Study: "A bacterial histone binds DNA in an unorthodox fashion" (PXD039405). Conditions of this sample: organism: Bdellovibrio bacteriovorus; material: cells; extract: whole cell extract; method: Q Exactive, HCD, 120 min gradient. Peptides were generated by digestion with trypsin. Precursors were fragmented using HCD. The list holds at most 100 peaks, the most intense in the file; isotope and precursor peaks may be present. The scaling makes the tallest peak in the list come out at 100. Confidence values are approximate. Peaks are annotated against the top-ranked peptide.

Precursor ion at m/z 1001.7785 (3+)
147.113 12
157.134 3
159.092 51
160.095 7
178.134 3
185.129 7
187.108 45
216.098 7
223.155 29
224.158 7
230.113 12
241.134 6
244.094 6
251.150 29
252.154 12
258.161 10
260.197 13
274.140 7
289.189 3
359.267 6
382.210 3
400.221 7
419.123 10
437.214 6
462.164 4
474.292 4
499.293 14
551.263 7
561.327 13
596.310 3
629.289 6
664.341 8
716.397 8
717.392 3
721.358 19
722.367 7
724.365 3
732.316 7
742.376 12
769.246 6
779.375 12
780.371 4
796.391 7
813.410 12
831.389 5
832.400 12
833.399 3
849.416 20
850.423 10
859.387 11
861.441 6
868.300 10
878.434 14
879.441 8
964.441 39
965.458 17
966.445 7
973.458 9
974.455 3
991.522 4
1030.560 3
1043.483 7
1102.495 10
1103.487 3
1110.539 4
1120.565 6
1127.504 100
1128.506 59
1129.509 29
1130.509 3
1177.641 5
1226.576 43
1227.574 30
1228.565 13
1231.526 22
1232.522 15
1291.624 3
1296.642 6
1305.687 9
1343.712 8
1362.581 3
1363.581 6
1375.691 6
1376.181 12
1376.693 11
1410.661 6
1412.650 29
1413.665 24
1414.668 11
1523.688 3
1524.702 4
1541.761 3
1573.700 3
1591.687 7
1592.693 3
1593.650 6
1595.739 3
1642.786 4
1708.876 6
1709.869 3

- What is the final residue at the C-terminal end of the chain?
  The residue is lysine (K).

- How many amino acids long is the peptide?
  25 amino acid residues.

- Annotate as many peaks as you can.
  y(1) +K at 147.113; y(2) +L at 260.197; y(3) +V at 359.267; y(4) +D at 474.292; y(5) +S at 561.327; y(6) +C[+57.0215] at 721.358; y(7) +Q at 849.416; y(8) +D at 964.441; y(9) +Y at 1127.504; y(10) +V at 1226.576; y(11) +W at 1412.650; b(2) +LA at 185.129; b(4) +SQ at 400.221; b(5) +V at 499.293; b(7) +NE at 742.376; b(8) +A at 813.410; b(9) +C[+57.0215] at 973.458; b(10) +E at 1102.495; b(11) +E at 1231.526; b(12) +M at 1362.581; b(14) +TQ at 1591.687; y(7)-17 at 832.400; y(12)-17 at 1523.688; b(4)-18 at 382.210; b(6)-17 at 596.310; b(7)-18 at 724.365; b(8)-17 at 796.391; a(2) at 157.134; int. SQ at 216.098; int. TQ at 230.113; int. NE at 244.094; int. C[+57.0215]EE at 419.123; int. C[+57.0215]SDV at 462.164; imm. W at 159.092; imm. W 13C at 160.095; y(6) 13C at 722.367; y(7)-17 13C at 833.399; y(7) 13C at 850.423; b(9) 13C at 974.455; y(9) 13C at 1128.506; y(9) 13C2 at 1129.509; y(9) 13C3 at 1130.509; y(10) 13C at 1227.574; b(11) 13C at 1232.522; y(11) 13C at 1413.665; y(11) 13C2 at 1414.668; y(12)-17 13C at 1524.702; b(14) 13C at 1592.693

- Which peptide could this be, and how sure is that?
  LASQVNEAC[+57.0215]EEMTQWVYDQC[+57.0215]SDVLK
Match confidence: 99%